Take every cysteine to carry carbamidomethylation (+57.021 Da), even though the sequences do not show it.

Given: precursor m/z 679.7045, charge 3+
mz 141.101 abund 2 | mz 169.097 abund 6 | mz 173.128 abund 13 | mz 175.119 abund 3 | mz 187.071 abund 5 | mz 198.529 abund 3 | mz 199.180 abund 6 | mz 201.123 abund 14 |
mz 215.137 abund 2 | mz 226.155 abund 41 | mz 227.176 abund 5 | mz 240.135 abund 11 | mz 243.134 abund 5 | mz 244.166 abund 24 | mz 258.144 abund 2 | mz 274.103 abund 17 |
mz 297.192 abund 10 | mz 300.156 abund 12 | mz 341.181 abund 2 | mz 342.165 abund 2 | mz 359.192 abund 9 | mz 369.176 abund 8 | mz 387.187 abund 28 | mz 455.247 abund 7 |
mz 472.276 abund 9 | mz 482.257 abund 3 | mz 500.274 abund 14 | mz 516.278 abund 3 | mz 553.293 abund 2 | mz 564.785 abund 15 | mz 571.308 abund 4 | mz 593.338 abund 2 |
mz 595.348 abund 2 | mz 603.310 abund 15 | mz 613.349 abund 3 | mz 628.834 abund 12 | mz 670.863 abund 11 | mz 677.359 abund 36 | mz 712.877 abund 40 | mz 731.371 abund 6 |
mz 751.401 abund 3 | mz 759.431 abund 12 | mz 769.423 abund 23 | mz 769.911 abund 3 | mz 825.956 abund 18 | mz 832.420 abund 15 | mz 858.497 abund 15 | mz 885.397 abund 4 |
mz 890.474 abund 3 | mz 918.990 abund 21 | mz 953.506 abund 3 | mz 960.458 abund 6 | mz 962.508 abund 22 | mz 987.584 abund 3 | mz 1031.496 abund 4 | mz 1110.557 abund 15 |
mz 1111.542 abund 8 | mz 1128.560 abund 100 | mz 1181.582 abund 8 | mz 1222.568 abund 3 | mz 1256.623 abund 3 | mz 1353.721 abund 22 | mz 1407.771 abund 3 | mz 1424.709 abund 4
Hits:
  LSGELIAPKPAQTQSSGQPK (99%)
Modified residues: none
Molecular formula: C88H149N25O30
Calculated mass: 2036.0902 Da
Precursor error: +0.7 ppm
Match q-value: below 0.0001
Organism: Sordaria macrospora
Measured neutral mass: 2036.092 Da
Order not fixed by the main ion series: S16-Q18, P19-K20
Ions assigned:
mz 141.101 abund 2 internal AP-CO | mz 169.097 abund 6 internal AP | mz 173.128 abund 13 a2+ | mz 175.119 abund 3 none | mz 187.071 abund 5 internal GE | mz 198.529 abund 3 none | mz 199.180 abund 6 internal LI-CO | mz 201.123 abund 14 b2+ |
mz 215.137 abund 2 internal EL-CO | mz 226.155 abund 41 y2-H2O+ | mz 227.176 abund 5 internal LI | mz 240.135 abund 11 b3-H2O+ | mz 243.134 abund 5 internal EL | mz 244.166 abund 24 y2+ | mz 258.144 abund 2 b3+ | mz 274.103 abund 17 internal SGE |
mz 297.192 abund 10 internal APK | mz 300.156 abund 12 internal GEL | mz 341.181 abund 2 none | mz 342.165 abund 2 none | mz 359.192 abund 9 a4+ | mz 369.176 abund 8 b4-H2O+ | mz 387.187 abund 28 b4+ | mz 455.247 abund 7 none |
mz 472.276 abund 9 a5+ | mz 482.257 abund 3 b5-H2O+ | mz 500.274 abund 14 b5+ | mz 516.278 abund 3 y5+ | mz 553.293 abund 2 none | mz 564.785 abund 15 y11++ | mz 571.308 abund 4 none | mz 593.338 abund 2 none |
mz 595.348 abund 2 b6-H2O+ | mz 603.310 abund 15 y6+ | mz 613.349 abund 3 b6+ | mz 628.834 abund 12 y12++ | mz 670.863 abund 11 none | mz 677.359 abund 36 y13++ | mz 712.877 abund 40 y14++ | mz 731.371 abund 6 y7+ |
mz 751.401 abund 3 none | mz 759.431 abund 12 none | mz 769.423 abund 23 y15++ | mz 769.911 abund 3 none | mz 825.956 abund 18 y16++ | mz 832.420 abund 15 y8+ | mz 858.497 abund 15 none | mz 885.397 abund 4 none |
mz 890.474 abund 3 y17++ | mz 918.990 abund 21 y18++ | mz 953.506 abund 3 y19-H2O++ | mz 960.458 abund 6 y9+ | mz 962.508 abund 22 y19++ | mz 987.584 abund 3 none | mz 1031.496 abund 4 y10+ | mz 1110.557 abund 15 y11-H2O+ |
mz 1111.542 abund 8 y11-NH3+ | mz 1128.560 abund 100 y11+ | mz 1181.582 abund 8 none | mz 1222.568 abund 3 none | mz 1256.623 abund 3 none | mz 1353.721 abund 22 y13+ | mz 1407.771 abund 3 none | mz 1424.709 abund 4 none

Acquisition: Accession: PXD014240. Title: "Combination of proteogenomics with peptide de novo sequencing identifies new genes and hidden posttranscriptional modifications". The sample was obtained from Sordaria macrospora. Sample conditions: strain: R19027 (wild type); genotype: wild type; genome: PRJNA391581; material: mycelium; time: 7 days; medium: BMM liquid medium; method: trypsin digestion, pH 8. Digestion: trypsin.